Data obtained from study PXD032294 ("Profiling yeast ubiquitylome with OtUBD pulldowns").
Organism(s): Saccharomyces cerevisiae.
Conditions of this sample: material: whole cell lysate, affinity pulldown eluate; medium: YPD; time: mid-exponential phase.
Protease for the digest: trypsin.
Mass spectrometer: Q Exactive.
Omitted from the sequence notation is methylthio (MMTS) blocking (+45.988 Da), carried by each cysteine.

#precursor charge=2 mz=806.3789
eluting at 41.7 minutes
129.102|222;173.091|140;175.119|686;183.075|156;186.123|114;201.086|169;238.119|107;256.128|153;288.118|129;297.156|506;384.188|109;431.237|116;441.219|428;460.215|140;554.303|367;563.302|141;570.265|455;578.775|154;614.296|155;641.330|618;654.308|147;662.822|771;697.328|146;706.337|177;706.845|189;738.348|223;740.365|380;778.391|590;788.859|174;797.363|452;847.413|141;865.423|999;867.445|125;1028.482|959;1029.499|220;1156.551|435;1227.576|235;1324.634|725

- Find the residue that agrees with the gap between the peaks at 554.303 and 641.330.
  The separation is 87.027, consistent with serine (S) at residue mass 87.032.

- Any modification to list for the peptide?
  No, there is none to report.

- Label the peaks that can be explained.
  m/z 865.423: y7
m/z 1028.482: y8
m/z 662.822: y11++
m/z 1324.634: y11
m/z 175.119: y1
m/z 641.330: y5
m/z 778.391: y6
m/z 297.156: int. PAQ
m/z 570.265: y9-NH3++
m/z 797.363: parent-H2O++
m/z 1156.551: y9
m/z 441.219: y3
m/z 554.303: y4
m/z 1227.576: y10
m/z 706.845: y12++ iso1
m/z 706.337: y12++
m/z 201.086: b2
m/z 183.075: b2-H2O
m/z 614.296: y10++
m/z 578.775: y9++
m/z 256.128: int. ASP
m/z 654.308: y11-NH3++
m/z 697.328: y12-H2O++
m/z 847.413: y7-H2O
m/z 173.091: a2
m/z 460.215: int. PAQY
m/z 288.118: b3
m/z 384.188: int. SPAQ
m/z 238.119: int. ASP-H2O

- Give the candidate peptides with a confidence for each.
  1. EASPAQYSHSLHER | 99%